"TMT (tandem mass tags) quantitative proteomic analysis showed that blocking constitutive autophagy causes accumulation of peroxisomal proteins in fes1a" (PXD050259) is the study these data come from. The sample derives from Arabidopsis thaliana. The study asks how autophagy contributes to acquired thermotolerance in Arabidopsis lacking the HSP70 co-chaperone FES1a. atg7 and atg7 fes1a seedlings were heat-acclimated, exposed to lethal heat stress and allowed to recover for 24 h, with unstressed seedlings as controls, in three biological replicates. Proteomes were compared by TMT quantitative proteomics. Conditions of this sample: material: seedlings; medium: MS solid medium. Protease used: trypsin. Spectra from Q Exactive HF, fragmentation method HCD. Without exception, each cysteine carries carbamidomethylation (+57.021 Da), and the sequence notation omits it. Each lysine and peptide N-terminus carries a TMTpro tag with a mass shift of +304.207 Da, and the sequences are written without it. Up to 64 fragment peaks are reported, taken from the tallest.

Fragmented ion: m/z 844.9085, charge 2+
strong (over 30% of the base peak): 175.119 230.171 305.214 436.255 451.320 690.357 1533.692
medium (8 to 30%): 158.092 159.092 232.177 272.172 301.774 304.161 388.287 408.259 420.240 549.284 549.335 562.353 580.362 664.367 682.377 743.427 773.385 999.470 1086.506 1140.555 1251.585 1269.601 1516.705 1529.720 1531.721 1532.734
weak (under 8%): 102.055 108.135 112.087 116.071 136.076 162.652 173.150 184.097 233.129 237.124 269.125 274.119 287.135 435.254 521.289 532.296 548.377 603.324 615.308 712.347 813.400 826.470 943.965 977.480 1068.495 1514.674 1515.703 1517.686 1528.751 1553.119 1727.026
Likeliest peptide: DEYTADSWIER
Probability: 0.99
Mods: only the fixed ones
Elemental formula: C68[13C]7H110N16[15N]2O26
Mass error: +0.6 ppm
Cleavages seen: 8 of 10
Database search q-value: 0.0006
Fragment assignments: Imm-E = 102.06, Imm-R-NH3 = 112.09, Imm-Y = 136.08, y1-NH3 = 158.09, Imm-W = 159.09, y1 = 175.12, y2-NH3 = 287.14, y2 = 304.16, tag ion = 305.21, b1 = 420.24, a2 = 521.29, b2 = 549.28, y4 = 603.32, y5 = 690.36, b3 = 712.35, b4 = 813.40, y8 = 977.48, b6 = 999.47, b7-H2O = 1068.50, b7 = 1086.51, y9 = 1140.56, y10-H2O = 1251.59, b10 = 1514.67